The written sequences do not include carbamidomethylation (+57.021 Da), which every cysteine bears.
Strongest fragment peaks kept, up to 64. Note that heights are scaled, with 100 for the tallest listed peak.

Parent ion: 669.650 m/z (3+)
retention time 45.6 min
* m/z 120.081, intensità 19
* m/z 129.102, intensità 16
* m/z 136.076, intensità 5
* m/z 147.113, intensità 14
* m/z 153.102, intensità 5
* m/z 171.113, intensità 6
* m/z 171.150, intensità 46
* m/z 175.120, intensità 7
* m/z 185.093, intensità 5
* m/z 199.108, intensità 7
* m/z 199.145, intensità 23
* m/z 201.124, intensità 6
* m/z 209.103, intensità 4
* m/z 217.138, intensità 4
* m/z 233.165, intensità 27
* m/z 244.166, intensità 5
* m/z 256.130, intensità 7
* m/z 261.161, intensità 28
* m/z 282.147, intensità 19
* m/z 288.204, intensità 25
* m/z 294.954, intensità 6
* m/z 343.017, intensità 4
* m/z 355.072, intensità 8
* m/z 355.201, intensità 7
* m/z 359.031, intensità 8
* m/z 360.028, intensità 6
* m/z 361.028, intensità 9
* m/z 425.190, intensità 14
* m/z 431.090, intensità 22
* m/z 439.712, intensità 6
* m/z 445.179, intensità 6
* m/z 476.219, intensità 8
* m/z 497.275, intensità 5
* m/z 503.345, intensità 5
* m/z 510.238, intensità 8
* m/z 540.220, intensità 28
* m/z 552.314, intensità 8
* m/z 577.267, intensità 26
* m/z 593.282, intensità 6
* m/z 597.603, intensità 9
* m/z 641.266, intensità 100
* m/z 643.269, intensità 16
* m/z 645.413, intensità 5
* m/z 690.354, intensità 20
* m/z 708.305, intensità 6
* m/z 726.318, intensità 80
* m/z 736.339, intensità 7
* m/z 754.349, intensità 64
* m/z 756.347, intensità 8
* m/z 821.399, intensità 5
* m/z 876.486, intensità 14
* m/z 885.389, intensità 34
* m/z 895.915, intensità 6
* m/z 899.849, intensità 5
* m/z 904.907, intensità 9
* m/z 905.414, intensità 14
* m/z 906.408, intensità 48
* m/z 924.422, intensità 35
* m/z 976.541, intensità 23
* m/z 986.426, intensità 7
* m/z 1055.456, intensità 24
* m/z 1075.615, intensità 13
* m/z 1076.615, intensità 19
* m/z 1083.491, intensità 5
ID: VVPPSPMTDPTMLTDMM[Oxidation]K (toss-up) or VVPPSPMTDPTMLTDM[Oxidation]MK (toss-up)
Assignments, taking the likeliest candidate: y(1)-H2O = 129.102, y(1) = 147.113, a(2) = 171.150, b(2) = 199.145, internal-PPS = 282.147, y(3) = 425.190, internal-PMTD = 445.179, y(4)-CH4SO = 476.219, internal-PPSPM = 510.238, y(4) = 540.220, y(5)-CH4SO = 577.267, y(5) = 641.266, y(6)-CH4SO = 690.354, y(6)-H2O = 736.339, y(6) = 754.349, y(7) = 885.389, y(16)(2+) = 904.907, y(16)(2+) isotope = 905.414, y(9) = 1083.491

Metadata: The sample originates from Homo sapiens. For digestion, trypsin was used. Fragmentation was carried out by HCD.